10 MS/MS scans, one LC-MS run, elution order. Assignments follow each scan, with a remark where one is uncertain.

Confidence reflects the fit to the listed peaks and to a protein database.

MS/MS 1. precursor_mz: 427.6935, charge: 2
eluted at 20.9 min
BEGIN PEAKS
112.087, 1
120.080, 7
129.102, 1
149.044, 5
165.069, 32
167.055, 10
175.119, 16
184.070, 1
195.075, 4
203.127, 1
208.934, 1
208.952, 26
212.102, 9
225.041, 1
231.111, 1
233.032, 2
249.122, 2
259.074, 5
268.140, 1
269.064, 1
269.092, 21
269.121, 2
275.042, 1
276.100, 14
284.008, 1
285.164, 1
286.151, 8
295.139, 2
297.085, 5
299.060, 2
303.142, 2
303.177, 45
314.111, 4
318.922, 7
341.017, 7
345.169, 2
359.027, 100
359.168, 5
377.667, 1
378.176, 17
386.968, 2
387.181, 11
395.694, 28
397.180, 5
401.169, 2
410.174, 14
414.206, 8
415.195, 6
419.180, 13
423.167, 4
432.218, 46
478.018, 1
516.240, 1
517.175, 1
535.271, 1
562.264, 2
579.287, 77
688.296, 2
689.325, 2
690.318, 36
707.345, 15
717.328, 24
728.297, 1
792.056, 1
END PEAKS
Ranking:
1. M[Oxidation]QFEQR | firm
Elemental formula: C35H55N11O12S
Intensity explained: 51%
Cleavages seen: 5 of 5
Peak assignments:
175.119,y_1
303.177,y_2
432.218,y_3
579.287,y_4
707.345,y_5
276.100,b_2
423.167,b_3
285.164,y_2-H2O
286.151,y_2-NH3
414.206,y_3-H2O
415.195,y_3-NH3
562.264,y_4-NH3
690.318,y_5-NH3
345.169,y_5-H2O++
212.102,b_2-CH4SO
259.074,b_2-NH3
359.168,b_3-CH4SO
395.694,parent-CH4SO++
419.180,parent-NH3++
112.087,imm(R-NH3)
120.080,imm(F)

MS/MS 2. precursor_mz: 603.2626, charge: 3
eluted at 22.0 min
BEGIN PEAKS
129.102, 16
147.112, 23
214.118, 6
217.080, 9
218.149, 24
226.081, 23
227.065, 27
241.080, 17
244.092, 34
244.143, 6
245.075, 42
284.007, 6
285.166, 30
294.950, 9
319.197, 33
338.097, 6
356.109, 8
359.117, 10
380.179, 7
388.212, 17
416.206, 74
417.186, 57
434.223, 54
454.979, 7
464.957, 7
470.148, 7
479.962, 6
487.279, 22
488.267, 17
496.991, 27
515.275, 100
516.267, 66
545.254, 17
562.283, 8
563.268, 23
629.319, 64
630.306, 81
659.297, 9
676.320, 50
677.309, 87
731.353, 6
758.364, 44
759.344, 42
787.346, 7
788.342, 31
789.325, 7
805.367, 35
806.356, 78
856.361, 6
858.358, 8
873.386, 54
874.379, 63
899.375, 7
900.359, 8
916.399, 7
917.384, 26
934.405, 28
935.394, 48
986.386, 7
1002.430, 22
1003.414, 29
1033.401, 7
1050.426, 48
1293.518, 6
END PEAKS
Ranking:
1. RQMVNEDEENQ[Deamidated]DTAK | tentative
2. RQMVNEDEEN[Deamidated]QDTAK | tentative
The peaks do not settle the modification site.
Peak assignments (top candidate):
147.112,y_1
218.149,y_2
319.197,y_3
434.223,y_4
563.268,y_5
677.309,y_6
806.356,y_7
935.394,y_8
1050.426,y_9
1293.518,y_11
285.166,b_2
416.206,b_3
515.275,b_4
629.319,b_5
758.364,b_6
873.386,b_7
1002.430,b_8
129.102,y_1-H2O
545.254,y_5-H2O
659.297,y_6-H2O
788.342,y_7-H2O
789.325,y_7-NH3
917.384,y_8-H2O
1033.401,y_9-NH3
856.361,b_7-NH3
388.212,a_3
487.279,a_4
214.118,internal VN
217.080,internal DT
226.081,internal NE-H2O
227.065,internal ED-H2O
244.092,internal NE
245.075,internal ED
359.117,internal NED

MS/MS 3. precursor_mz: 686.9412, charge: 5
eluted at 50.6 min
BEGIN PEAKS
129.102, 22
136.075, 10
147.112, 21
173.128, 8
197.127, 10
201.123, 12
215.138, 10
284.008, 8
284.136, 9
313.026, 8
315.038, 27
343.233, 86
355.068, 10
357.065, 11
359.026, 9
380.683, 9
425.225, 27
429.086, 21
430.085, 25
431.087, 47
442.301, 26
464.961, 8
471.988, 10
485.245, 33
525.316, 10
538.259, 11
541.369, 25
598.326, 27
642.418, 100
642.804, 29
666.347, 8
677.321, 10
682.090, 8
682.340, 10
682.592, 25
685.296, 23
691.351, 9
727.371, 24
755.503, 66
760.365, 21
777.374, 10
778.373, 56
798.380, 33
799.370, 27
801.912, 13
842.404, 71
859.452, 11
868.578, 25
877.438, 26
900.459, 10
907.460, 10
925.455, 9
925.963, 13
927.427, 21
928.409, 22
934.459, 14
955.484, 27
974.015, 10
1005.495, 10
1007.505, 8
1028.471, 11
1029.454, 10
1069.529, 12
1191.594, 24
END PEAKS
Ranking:
1. RAEQIEDINNTGTESASEEGDDSLLITVVPVK picked at isotope +1 | good
Elemental formula: C143H237N39O58
Intensity explained: 48%
Cleavages seen: 14 of 31
Peak assignments:
147.112,y_1
343.233,y_3
442.301,y_4
541.369,y_5
642.418,y_6
755.503,y_7
868.578,y_8
485.245,b_4
598.326,b_5
727.371,b_6
842.404,b_7
955.484,b_8
1069.529,b_9
642.804,b_11++
129.102,y_1-H2O
777.374,b_14-H2O++
1029.454,b_19-NH3++
173.128,internal SL-CO
197.127,internal VP
201.123,internal SL
215.138,internal IT

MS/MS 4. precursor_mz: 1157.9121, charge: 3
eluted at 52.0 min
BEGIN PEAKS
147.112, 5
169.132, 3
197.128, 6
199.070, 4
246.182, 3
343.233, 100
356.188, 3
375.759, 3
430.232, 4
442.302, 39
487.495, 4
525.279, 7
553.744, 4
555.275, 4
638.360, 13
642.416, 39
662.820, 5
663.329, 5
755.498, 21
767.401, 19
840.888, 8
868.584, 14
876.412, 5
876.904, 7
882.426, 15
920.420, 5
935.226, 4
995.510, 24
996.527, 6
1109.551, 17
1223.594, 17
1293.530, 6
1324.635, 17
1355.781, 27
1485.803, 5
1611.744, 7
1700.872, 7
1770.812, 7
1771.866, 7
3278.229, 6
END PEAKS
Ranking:
1. [Acetyl]-RAEQIEDINNTGTESASEEGDDSLLITVVPVK | good
Elemental formula: C145H239N39O59
Intensity explained: 53%
Cleavages seen: 9 of 31
Peak assignments:
147.112,y_1
246.182,y_2
343.233,y_3
442.302,y_4
642.416,y_6
755.498,y_7
868.584,y_8
1355.781,y_13
1700.872,y_16
169.132,internal VP-CO
197.128,internal VP

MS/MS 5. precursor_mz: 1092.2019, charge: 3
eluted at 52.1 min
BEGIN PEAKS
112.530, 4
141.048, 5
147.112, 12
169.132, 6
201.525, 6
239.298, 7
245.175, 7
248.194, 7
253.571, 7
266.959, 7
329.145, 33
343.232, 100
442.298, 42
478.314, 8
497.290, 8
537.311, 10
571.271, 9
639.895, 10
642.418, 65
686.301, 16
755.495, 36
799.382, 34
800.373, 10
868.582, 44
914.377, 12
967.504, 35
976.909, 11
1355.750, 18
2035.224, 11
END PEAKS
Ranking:
1. AEQIEDINNTGTESASEEGDDSLLITVVPVK picked at isotope +1 | good
Elemental formula: C137H225N35O57
Intensity explained: 67%
Cleavages seen: 10 of 30
Peak assignments:
147.112,y_1
343.232,y_3
442.298,y_4
642.418,y_6
755.495,y_7
868.582,y_8
329.145,b_3
571.271,b_5
686.301,b_6
799.382,b_7

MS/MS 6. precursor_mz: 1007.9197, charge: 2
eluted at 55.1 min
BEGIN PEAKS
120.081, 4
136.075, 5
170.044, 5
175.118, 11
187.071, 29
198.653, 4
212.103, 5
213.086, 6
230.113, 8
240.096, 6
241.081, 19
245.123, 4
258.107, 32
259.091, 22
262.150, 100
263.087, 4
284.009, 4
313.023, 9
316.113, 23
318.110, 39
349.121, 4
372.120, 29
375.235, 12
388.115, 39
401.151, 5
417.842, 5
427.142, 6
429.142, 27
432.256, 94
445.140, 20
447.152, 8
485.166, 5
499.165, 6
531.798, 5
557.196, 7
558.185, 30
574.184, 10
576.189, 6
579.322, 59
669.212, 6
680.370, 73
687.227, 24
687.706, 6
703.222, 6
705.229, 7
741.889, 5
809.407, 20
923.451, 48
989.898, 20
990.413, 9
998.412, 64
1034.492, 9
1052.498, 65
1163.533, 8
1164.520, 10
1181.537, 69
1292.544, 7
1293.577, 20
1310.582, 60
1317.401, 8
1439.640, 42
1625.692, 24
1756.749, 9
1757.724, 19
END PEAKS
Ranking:
1. QEMGEEEEENETFGLSR picked at isotope +1 | good
Elemental formula: C81H124N22O36S
Intensity explained: 77%
Cleavages seen: 13 of 16
Peak assignments:
175.118,y_1
262.150,y_2
375.235,y_3
432.256,y_4
579.322,y_5
680.370,y_6
809.407,y_7
923.451,y_8
1052.498,y_9
1181.537,y_10
1310.582,y_11
1625.692,y_14
258.107,b_2
245.123,y_2-NH3
1034.492,y_9-H2O
1163.533,y_10-H2O
1164.520,y_10-NH3
240.096,b_2-H2O
241.081,b_2-NH3
372.120,b_3-NH3
429.142,b_4-NH3
557.196,b_5-H2O
558.185,b_5-NH3
687.227,b_6-NH3
230.113,a_2
998.412,parent-H2O++
187.071,internal GE
259.091,internal EE
316.113,internal GEE
318.110,internal EMG
447.152,internal EMGE
120.081,imm(F)

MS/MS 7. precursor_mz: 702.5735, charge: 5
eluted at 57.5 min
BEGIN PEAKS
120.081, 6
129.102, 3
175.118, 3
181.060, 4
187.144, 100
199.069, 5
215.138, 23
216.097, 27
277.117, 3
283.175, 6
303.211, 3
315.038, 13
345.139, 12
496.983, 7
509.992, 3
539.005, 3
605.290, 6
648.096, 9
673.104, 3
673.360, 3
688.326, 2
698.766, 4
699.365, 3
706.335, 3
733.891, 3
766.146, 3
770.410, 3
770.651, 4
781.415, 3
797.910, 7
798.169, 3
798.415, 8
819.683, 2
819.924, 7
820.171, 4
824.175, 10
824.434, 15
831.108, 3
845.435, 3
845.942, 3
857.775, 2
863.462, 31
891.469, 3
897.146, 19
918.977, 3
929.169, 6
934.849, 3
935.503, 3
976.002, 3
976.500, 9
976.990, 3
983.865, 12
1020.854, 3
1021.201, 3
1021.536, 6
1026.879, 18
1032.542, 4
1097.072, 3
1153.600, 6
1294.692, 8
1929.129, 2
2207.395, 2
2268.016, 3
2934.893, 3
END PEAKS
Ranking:
1. TISQEFLTPGKLEINFEELLKQKMEEEKR picked at isotope +1 | good
Elemental formula: C156H255N39O50S
Intensity explained: 66%
Cleavages seen: 15 of 28
Peak assignments:
175.118,y_1
303.211,y_2
845.435,y_13++
918.977,y_14++
976.002,y_15++
1032.542,y_16++
1097.072,y_17++
1153.600,y_18++
831.108,y_20+++
1294.692,y_21++
863.462,y_21+++
897.146,y_22+++
934.849,y_23+++
983.865,y_24+++
1026.879,y_25+++
215.138,b_2
706.335,b_6
688.326,b_6-H2O
770.410,b_14-H2O++
187.144,a_2
698.766,parent-H2O^5
216.097,internal SQ
277.117,internal EF
283.175,internal PGK
345.139,internal SQE
120.081,imm(F)
845.942,y_13++ isotope
976.500,y_15++ isotope

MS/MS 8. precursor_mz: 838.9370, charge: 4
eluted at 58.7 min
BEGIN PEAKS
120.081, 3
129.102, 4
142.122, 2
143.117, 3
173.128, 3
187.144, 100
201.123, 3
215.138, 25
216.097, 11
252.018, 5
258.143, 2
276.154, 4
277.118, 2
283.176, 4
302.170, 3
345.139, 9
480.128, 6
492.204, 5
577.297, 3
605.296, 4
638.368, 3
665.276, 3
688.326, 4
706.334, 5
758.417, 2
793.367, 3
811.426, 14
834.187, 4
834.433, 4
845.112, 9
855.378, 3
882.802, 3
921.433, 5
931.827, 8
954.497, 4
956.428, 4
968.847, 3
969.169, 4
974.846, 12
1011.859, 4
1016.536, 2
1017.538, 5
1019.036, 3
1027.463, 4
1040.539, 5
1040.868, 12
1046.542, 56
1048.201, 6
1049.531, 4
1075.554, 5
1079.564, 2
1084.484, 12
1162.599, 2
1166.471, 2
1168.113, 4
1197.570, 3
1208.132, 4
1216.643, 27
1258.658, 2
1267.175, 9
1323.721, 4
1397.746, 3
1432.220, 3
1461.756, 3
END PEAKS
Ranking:
1. TISQEFLTPGKLEINFEELLKQKMEEEK picked at isotope +1 | good
Elemental formula: C150H243N35O49S
Intensity explained: 79%
Cleavages seen: 16 of 27
Peak assignments:
276.154,y_2
665.276,y_5
793.367,y_6
921.433,y_7
1049.531,y_8
1162.599,y_9
954.497,y_15++
1075.554,y_17++
1168.113,y_19++
1216.643,y_20++
811.426,y_20+++
1267.175,y_21++
845.112,y_21+++
1323.721,y_22++
882.802,y_22+++
931.827,y_23+++
1461.756,y_24++
974.846,y_24+++
1046.542,y_26+++
215.138,b_2
302.170,b_3
706.334,b_6
1017.538,b_9
129.102,y_1-H2O
258.143,y_2-H2O
1258.658,y_10-NH3
1208.132,y_20-NH3++
688.326,b_6-H2O
187.144,a_2
834.187,parent-H2O++++
834.433,parent-NH3++++
173.128,internal IS-CO
201.123,internal IS
216.097,internal SQ
277.118,internal EF
283.176,internal PGK
345.139,internal SQE
492.204,internal SQEF
120.081,imm(F)

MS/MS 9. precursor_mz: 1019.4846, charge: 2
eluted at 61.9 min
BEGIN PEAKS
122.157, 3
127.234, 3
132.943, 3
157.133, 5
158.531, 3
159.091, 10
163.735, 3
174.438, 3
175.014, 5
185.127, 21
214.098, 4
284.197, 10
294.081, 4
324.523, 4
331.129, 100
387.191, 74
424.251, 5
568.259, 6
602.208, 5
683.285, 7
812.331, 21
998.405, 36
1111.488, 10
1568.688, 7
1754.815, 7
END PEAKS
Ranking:
1. AIVWNNDLLWEDYEEK picked at isotope +1 | good
Elemental formula: C94H133N21O30
Intensity explained: 35%
Cleavages seen: 7 of 15
Peak assignments:
568.259,y_4
683.285,y_5
812.331,y_6
998.405,y_7
1111.488,y_8
185.127,b_2
284.197,b_3
157.133,a_2
159.091,imm(W)

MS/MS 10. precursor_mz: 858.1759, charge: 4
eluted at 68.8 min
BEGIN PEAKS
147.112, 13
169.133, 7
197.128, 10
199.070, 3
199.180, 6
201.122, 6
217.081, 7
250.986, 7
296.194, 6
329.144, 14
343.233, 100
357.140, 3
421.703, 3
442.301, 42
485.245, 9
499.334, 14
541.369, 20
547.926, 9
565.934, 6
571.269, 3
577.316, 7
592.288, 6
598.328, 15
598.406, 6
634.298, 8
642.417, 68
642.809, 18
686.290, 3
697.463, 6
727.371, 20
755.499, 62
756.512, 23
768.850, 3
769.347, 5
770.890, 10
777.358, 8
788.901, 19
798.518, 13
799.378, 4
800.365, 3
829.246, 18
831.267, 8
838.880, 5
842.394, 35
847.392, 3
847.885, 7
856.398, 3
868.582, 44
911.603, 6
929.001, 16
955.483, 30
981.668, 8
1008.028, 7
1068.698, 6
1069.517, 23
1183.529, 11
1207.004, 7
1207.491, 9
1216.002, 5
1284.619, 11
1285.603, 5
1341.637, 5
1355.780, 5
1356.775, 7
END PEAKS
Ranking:
1. RAEQIEDINNTGTESASEEGDDSLLITVVPVK | firm
Elemental formula: C143H237N39O58
Intensity explained: 71%
Cleavages seen: 19 of 31
Peak assignments:
147.112,y_1
343.233,y_3
442.301,y_4
541.369,y_5
642.417,y_6
755.499,y_7
868.582,y_8
981.668,y_9
1068.698,y_10
1355.780,y_13
485.245,b_4
598.328,b_5
727.371,b_6
842.394,b_7
421.703,b_7++
955.483,b_8
1069.517,b_9
592.288,b_10++
1284.619,b_11
642.809,b_11++
1341.637,b_12
634.298,b_11-NH3++
777.358,b_14-H2O++
856.398,b_16-H2O++
1216.002,b_23-H2O++
169.133,internal VP-CO
197.128,internal VP
199.070,internal ES-H2O
201.122,internal SL
217.081,internal ES
296.194,internal VVP
329.144,internal AEQ
1356.775,y_13 isotope

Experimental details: Sample origin: Homo sapiens. Protein cleavage by trypsin. Fragmented by HCD.